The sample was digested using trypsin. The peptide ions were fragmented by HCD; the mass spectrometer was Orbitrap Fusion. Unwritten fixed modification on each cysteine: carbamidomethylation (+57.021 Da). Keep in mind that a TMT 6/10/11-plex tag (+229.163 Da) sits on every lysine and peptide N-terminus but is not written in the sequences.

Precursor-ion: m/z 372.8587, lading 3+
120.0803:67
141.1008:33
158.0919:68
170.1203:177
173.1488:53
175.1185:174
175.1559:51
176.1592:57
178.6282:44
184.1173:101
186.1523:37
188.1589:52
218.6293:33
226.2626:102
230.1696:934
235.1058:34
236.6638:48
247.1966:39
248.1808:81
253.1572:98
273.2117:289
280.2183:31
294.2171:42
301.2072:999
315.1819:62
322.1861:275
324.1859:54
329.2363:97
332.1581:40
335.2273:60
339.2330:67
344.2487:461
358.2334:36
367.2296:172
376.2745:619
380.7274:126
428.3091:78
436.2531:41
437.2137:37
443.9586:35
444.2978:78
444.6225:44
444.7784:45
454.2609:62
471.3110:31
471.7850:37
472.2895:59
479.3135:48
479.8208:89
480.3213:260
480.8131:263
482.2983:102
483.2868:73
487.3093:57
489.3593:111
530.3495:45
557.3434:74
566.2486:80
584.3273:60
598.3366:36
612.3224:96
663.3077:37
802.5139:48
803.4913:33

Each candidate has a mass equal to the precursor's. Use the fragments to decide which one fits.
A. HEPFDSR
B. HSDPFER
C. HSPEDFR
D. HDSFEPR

C, sequence HSPEDFR. Matched b and y ion counts: 3 for A, 6 for B, 9 for C and 3 for D.

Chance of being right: 99%
Fragment ions: imm(F) 120.0803, y(1)-NH3 158.0919, y(1) 175.1185, b(1)++ 184.1173, b(2)-H2O++ 218.6293, whole tag 230.1696, y(2) 322.1861, y(5)++ 332.1581, a(1) 339.2330, b(1) 367.2296, b(2)-H2O 436.2531, y(3) 437.2137, b(2) 454.2609, y(4) 566.2486, y(5) 663.3077